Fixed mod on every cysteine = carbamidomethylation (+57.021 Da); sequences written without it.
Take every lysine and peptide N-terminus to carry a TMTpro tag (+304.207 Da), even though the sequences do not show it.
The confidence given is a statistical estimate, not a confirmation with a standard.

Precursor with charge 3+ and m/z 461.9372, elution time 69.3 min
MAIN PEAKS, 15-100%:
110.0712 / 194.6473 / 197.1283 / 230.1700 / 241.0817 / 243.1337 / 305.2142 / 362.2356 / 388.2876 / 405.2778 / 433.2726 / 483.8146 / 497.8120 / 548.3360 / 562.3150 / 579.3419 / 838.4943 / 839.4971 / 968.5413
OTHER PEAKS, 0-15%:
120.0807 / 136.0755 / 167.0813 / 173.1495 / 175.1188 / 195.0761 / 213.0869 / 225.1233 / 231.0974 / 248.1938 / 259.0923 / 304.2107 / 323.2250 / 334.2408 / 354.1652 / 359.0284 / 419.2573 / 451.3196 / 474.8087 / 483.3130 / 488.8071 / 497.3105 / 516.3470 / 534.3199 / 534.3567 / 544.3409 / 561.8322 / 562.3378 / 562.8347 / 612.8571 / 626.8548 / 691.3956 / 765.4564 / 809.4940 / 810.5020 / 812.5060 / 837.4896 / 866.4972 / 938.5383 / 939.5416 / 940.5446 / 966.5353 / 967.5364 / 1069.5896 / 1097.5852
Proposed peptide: GAEKEEL (confident)
Intensity explained: 44% | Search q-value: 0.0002 | Protein: Endoplasmic reticulum resident protein 29 (ERP29, P30040) | Residues: 255-261
Peak annotations:
- 243.1337: y2-H2O
- 305.2142: intact tag
- 334.2408: a1
- 362.2356: b1
- 405.2778: a2
- 433.2726: b2
- 488.8071: b4-H2O^2
- 497.8120: b4^2
- 534.3199: a3
- 562.3150: b3
- 562.3378: b5^2
- 562.8347: b5^2 isotope
- 626.8548: b6^2
- 691.3956: internal EKE

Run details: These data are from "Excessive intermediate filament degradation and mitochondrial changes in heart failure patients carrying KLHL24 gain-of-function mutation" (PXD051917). The origin of the sample is Homo sapiens. Proteins were cut into peptides with trypsin. Mass spectrometer: Orbitrap Exploris 480. Fragmentation method: HCD.